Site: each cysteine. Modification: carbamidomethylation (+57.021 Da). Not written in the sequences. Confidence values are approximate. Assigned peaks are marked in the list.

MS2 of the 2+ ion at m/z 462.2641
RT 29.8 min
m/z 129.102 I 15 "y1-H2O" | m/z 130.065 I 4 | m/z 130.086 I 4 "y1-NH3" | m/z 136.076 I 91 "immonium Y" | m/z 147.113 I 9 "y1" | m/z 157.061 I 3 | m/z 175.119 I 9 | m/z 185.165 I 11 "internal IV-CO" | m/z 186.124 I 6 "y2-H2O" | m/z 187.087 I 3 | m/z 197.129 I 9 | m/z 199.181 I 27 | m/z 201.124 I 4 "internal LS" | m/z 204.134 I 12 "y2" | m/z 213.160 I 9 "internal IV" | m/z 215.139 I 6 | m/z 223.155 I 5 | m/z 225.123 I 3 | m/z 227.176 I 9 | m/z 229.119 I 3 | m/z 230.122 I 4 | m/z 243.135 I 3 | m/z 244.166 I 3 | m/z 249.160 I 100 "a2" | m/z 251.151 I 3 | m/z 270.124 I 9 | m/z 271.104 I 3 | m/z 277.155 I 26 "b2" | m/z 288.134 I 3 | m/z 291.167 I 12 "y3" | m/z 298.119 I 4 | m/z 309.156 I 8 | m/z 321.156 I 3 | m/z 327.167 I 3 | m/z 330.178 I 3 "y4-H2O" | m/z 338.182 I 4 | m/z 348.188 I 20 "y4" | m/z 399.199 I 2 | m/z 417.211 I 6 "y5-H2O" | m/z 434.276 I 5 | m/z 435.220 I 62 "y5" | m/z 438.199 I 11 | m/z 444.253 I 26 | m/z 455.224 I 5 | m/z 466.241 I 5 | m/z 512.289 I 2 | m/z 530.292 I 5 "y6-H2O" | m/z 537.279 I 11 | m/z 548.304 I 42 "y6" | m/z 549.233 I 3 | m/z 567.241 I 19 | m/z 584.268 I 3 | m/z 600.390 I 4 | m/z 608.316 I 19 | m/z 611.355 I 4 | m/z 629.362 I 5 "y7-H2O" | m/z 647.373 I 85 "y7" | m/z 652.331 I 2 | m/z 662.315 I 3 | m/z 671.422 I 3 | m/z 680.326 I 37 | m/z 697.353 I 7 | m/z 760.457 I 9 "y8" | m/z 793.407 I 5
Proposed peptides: {"YIVLSGSGK": "99%"}
Formula: C42H70N10O13; Calculated monoisotopic mass: 922.5124 Da; Precursor mass error: +1.4 ppm; Source protein: U4/U6.U5 tri-snRNP-associated protein 1 (SART1, O43290); Neutral mass: 922.514 Da; Stretches of unproven order: none

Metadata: The biological material was derived from Homo sapiens. Sample details: clinical group: histologically normal; time: adult; material: CD4+ T cells; extract: basic reversed-phase peptide fractionation; method: basic reversed-phase fractionation, LTQ Orbitrap Elite; fraction: 21. Fragmentation was carried out by HCD.